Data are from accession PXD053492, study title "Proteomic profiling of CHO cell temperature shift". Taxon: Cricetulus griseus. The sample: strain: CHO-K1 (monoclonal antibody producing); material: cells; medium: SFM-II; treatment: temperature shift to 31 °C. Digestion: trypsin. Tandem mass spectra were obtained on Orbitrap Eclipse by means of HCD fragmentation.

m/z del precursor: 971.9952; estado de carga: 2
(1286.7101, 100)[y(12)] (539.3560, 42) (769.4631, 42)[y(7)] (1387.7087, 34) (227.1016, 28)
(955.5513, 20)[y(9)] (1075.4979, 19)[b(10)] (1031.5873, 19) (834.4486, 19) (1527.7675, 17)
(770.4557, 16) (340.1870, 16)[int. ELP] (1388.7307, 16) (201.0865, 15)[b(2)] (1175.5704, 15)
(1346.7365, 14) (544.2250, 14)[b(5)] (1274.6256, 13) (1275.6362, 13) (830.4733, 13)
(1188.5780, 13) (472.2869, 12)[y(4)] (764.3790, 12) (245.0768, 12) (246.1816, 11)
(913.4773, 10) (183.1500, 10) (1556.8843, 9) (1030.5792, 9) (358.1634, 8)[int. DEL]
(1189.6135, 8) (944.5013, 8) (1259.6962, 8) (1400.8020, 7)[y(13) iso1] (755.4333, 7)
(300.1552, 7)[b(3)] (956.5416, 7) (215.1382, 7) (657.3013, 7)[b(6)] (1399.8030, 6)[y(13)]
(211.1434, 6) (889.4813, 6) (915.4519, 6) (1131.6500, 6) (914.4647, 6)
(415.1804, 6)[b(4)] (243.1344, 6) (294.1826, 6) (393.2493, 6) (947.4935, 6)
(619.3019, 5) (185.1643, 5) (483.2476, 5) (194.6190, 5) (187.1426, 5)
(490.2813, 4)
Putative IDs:
* AEVDELPSFSVPSLPLSR: strong
Precursor mass error: -14.9 ppm
Matched intensity: 37%
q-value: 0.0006
Observed mass: 1941.976 Da
Stretches of unproven order: A1-E2, P7-F9, P12-L14, P15-R18